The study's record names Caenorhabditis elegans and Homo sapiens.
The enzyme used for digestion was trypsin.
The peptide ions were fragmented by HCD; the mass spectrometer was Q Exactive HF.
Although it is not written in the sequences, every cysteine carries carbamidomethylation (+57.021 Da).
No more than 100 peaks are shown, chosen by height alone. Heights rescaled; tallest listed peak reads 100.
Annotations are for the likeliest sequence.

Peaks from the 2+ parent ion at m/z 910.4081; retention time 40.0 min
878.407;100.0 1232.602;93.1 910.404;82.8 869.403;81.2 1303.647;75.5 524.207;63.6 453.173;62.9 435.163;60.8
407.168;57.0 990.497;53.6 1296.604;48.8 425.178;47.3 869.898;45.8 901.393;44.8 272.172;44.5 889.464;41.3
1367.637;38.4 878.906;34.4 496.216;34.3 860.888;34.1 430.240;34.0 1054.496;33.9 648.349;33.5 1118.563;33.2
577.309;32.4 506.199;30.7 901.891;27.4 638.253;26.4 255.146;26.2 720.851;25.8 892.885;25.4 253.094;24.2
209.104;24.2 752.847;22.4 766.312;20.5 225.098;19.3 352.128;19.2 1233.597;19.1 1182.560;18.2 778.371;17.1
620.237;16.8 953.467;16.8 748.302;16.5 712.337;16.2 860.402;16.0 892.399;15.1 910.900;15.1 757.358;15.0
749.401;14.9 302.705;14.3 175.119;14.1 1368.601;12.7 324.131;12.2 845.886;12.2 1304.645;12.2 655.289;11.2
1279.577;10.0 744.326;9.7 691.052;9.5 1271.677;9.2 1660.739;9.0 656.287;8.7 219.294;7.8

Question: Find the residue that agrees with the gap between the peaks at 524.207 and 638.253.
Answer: The residue matching the gap of 114.046 is asparagine (N), residue mass 114.043.

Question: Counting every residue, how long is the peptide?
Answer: 17 residues.

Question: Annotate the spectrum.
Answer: 175.119 is y1; 209.104 is HA internal; 225.098 is DH-CO internal; 253.094 is DH internal; 255.146 is y2-NH3; 272.172 is y2; 324.131 is ADH internal; 425.178 is b8-H2O^2; 430.240 is y4; 435.163 is b4-H2O; 453.173 is b4; 496.216 is a5; 506.199 is b5-H2O; 524.207 is b5; 577.309 is y5; 620.237 is b6-H2O; 638.253 is b6; 648.349 is y6; 720.851 is y14-CH4SO^2; 748.302 is b7-H2O; 749.401 is y7; 752.847 is y14^2; 766.312 is b7; 845.886 is y16^2; 878.407 is y8-H2O; 901.393 is p-H2O^2; 901.891 is p-H2O^2 iso1; 910.404 is p^2; 910.900 is p^2 iso1; 990.497 is y10-CH4SO; 1054.496 is y10; 1118.563 is y11-CH4SO; 1182.560 is y11; 1232.602 is y12-CH4SO; 1233.597 is y12-CH4SO iso1; 1279.577 is y12-NH3; 1296.604 is y12; 1303.647 is y13-CH4SO; 1304.645 is y13-CH4SO iso1; 1367.637 is y13

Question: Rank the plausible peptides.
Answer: EADHANQTGM(ox)TAFGTPR - near certain